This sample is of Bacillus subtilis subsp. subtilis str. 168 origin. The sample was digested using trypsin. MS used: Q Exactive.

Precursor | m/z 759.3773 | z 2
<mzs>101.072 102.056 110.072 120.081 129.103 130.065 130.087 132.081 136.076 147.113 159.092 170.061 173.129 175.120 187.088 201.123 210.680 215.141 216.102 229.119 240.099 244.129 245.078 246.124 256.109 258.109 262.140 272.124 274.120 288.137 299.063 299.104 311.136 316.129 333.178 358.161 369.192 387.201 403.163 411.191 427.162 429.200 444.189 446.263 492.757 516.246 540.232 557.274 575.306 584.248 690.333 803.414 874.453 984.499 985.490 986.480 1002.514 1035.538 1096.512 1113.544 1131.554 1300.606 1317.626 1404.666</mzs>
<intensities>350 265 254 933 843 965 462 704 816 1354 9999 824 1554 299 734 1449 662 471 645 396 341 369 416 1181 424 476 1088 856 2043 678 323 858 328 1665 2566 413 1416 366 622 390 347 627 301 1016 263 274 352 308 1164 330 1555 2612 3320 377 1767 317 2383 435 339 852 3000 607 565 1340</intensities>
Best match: ISWEQALDEIADK
Confidence in the match: firm, 99%
Theoretical neutral mass: 1516.7409 Da
Error: -0.6 ppm
Explained intensity: 81%
Protein's organism: Bacillus subtilis
Peak labels: Imm-Q (101.072), Imm-E (102.056), y1-H2O (129.103), y1-NH3 (130.087), y1 (147.113), Imm-W (159.092), a2 (173.129), b2 (201.123), int(LD) (229.119), int(EQ-H2O) (240.099), y2-H2O (244.129), int(DE) (245.078), int(SW-CO) (246.124), int(SW-H2O) (256.109), int(EQ) (258.109), y2 (262.140), int(SW) (274.120), int(WE-CO) (288.137), int(WE) (316.129), y3 (333.178), int(LDE) (358.161), b3-H2O (369.192), b3 (387.201), int(SWE) (403.163), int(ALDE) (429.200), int(WEQ) (444.189), y4 (446.263), y9-H2O(2+) (492.757), b4 (516.246), y10-H2O(2+) (557.274), y5 (575.306), y6 (690.333), y7 (803.414), y8 (874.453), y9-H2O (984.499), y9-NH3 (985.490), y9 (1002.514), y10-H2O (1113.544), y10 (1131.554), y11-NH3 (1300.606), y11 (1317.626), y12 (1404.666)